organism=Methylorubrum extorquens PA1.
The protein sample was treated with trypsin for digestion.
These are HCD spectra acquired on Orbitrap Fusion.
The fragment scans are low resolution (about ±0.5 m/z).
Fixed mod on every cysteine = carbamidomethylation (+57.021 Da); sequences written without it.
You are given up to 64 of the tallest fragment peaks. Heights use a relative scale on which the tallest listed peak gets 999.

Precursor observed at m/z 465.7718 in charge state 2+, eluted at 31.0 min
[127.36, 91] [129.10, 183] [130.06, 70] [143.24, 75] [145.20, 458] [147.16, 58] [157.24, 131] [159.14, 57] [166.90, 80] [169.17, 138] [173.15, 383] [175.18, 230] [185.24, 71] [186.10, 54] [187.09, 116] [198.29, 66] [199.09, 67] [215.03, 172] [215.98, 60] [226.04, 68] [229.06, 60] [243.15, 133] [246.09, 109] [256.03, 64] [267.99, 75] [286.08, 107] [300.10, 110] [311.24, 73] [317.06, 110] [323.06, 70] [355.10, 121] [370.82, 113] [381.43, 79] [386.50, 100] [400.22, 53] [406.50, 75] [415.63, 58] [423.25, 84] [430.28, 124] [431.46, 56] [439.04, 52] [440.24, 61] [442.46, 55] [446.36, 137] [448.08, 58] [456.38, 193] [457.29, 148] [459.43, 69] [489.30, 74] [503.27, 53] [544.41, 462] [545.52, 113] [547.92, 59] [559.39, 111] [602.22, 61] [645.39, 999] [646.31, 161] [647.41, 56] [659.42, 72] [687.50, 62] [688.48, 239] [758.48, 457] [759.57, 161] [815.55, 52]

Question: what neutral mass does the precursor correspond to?
The neutral mass is 929.529 Da, from (m/z − 1.00728) × 2.

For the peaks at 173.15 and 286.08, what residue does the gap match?
With a residue mass of 113.08, leucine or isoleucine (L/I) matches the gap of 112.93.

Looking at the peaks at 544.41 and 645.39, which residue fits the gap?
Gap: 100.98 | Match: threonine (T) | Residue mass: 101.05

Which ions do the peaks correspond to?
y1 175.18
y2 246.09
y4 430.28
y5 544.41
y6 645.39
y7 758.48
b2 173.15
b3 286.08
y2-NH3 229.06
y3-NH3 300.10
a2 145.20
y5 M+1 545.52
y6 M+1 646.31
y7 M+1 759.57

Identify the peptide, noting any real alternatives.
{"TAITNIAAR": "very high"}

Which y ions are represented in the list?
y1, y2, y4, y5, y6 and y7.